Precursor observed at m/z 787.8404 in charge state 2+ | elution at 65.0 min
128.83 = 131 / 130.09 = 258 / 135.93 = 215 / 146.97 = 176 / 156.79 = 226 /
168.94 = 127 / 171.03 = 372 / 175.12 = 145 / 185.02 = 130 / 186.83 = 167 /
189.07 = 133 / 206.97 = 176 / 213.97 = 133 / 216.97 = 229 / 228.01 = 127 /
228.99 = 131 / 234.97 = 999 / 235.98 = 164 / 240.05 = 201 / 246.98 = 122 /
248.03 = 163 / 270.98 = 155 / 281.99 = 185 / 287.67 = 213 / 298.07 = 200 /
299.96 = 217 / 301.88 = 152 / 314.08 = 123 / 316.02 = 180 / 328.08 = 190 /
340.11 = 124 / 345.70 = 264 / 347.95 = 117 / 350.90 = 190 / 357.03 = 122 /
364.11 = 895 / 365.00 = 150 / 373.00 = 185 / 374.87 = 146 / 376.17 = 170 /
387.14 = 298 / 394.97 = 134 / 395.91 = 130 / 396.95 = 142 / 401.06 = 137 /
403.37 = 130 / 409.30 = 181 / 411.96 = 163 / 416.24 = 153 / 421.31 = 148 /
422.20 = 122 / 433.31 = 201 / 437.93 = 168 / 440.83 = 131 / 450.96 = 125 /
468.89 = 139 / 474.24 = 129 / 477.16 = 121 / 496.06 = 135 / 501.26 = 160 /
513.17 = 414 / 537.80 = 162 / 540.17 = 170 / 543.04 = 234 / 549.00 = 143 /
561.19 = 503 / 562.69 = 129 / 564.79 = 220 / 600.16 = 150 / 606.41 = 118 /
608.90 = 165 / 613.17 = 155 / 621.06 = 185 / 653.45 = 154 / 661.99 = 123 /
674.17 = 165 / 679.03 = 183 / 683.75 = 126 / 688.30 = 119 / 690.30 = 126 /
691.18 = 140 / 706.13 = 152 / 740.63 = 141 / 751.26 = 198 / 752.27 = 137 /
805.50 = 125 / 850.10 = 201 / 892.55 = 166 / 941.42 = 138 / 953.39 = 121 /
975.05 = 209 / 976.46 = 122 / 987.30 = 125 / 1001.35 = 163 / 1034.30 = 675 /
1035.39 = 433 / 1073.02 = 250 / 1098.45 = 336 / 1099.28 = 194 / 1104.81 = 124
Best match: M[Oxidation]SELPSYGEM[Oxidation]AAEK 99%
Mods: oxidation on M1 and oxidation on M10
Molecular formula: C65H103N15O26S2
Theoretical neutral mass: 1573.6640 Da
Mass error: +1.4 ppm
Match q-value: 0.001
Protein match: EH domain-binding protein 1 (EHBP1, Q8NDI1)
Protein positions: 882-895
Measured neutral mass: 1573.666 Da
Residues whose order the peaks leave open: M1-S2, S6-Y7, G8-E13
Annotated peaks: 135.93: imm(Y); 146.97: y1; 206.97: a2; 216.97: b2-H2O; 234.97: b2; 364.11: b3; 365.00: b3 13C; 477.16: b4; 751.26: y7; 1001.35: y9; 1098.45: y10; 1099.28: y10 13C

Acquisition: Source organism: Homo sapiens. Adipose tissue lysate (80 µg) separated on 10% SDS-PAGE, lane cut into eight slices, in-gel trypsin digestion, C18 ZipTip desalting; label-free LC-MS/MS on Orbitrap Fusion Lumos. Sample details: run type: fraction series; material: subcutaneous adipose tissue; fraction: gel slice 1. The protease used was trypsin. Run on Orbitrap Fusion Lumos. The fragment scans are low resolution (about ±0.5 m/z).